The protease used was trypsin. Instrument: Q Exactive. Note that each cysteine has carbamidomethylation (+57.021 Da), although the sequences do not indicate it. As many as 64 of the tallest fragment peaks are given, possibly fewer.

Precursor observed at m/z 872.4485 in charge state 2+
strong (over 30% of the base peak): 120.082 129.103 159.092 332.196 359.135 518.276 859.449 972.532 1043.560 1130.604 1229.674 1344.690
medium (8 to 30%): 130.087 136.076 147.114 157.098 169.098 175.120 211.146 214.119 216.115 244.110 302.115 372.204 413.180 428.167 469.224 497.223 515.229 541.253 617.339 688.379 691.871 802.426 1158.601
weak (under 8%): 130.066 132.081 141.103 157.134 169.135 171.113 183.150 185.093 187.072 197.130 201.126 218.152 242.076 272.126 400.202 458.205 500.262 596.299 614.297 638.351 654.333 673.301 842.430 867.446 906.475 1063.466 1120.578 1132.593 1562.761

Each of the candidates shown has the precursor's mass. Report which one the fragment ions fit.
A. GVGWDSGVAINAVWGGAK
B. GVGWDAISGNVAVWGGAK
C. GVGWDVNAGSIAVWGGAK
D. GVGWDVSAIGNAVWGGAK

D, namely GVGWDVSAIGNAVWGGAK.

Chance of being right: 99%
Fragment annotation:
- 1130.604: y12
- 859.449: y9
- 518.276: y5
- 159.092: imm. W
- 972.532: y10
- 129.103: a2
- 1344.690: y14
- 359.135: int GWD
- 1043.560: y11
- 332.196: y4
- 1229.674: y13
- 244.110: int GW
- 216.115: int GW-CO
- 372.204: a4
- 617.339: y6
- 147.114: y1
- 688.379: y7
- 214.119: b3
- 515.229: b5
- 157.098: b2
- 302.115: int WD
- 497.223: b5-H2O
- 130.087: y1-NH3
- 802.426: y8
- 614.297: b6
- 842.430: y9-NH3
- 867.446: b9-H2O
- 218.152: y2
- 400.202: b4
- 171.113: int IG
- 201.126: y2-NH3
- 458.205: int VGWD